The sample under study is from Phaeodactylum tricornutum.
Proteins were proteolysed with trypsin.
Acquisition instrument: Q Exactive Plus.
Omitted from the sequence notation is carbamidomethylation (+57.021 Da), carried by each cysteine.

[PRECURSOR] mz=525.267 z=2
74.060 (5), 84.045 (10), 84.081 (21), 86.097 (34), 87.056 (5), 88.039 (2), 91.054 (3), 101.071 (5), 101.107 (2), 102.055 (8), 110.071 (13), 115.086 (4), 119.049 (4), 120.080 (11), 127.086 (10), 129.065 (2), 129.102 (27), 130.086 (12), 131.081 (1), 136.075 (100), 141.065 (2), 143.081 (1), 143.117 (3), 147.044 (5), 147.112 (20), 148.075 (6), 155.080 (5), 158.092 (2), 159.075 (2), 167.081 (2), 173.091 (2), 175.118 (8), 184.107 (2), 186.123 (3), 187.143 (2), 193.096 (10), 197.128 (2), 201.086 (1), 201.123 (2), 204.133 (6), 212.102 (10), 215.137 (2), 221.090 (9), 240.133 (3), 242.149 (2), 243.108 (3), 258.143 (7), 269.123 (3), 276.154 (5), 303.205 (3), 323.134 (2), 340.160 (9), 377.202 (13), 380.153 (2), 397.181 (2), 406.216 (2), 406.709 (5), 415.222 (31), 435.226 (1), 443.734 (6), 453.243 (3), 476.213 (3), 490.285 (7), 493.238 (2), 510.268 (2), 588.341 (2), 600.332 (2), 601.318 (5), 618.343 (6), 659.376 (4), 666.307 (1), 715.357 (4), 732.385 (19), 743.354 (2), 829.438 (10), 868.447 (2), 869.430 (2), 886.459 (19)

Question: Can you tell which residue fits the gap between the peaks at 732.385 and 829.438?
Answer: Delta = 97.053; match: proline (P) (residue mass 97.053).

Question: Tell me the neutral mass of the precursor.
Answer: It is 1048.519 Da, since (m/z − 1.00728) × 2 gives that value.

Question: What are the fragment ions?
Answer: 147.112 is y1 +K | 276.154 is y2 +E | 377.202 is y3 +T | 490.285 is y4 +L | 618.343 is y5 +Q | 732.385 is y6 +N | 829.438 is y7 +P | 415.222 is y7 2+ | 886.459 is y8 +G | 443.734 is y8 2+ | 221.090 is b2 +YG | 129.102 is y1-H2O | 130.086 is y1-NH3 | 258.143 is y2-H2O | 600.332 is y5-H2O | 601.318 is y5-NH3 | 715.357 is y6-NH3 | 406.216 is y7-H2O 2+ | 406.709 is y7-NH3 2+ | 868.447 is y8-H2O | 869.430 is y8-NH3 | 193.096 is a2 | 127.086 is int(GP-CO) | 155.080 is int(GP) | 184.107 is int(PN-CO) | 187.143 is int(LT-CO) | 197.128 is int(LT-H2O) | 212.102 is int(PN) | 215.137 is int(LT) | 242.149 is int(QL) | 243.108 is int(NQ) | 269.123 is int(GPN) | 340.160 is int(PNQ) | 397.181 is int(GPNQ) | 453.243 is int(PNQL) | 74.060 is imm T | 84.045 is imm E-H2O | 84.081 is imm K-NH3 | 86.097 is imm L/I | 87.056 is imm N | 101.071 is imm Q | 101.107 is imm K | 102.055 is imm E | 136.075 is imm Y

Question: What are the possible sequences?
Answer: YGPNQLTEK (99%)

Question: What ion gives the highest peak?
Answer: The annotation at m/z 136.075 is imm Y, which stands for the immonium ion of tyrosine.

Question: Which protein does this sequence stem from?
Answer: Cation-transporting P-type ATPase N-terminal domain-containing protein (PTTT1_LOCUS34253, A0A8J9X4D7), residues 57 to 65.

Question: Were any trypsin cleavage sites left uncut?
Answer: Count: 0.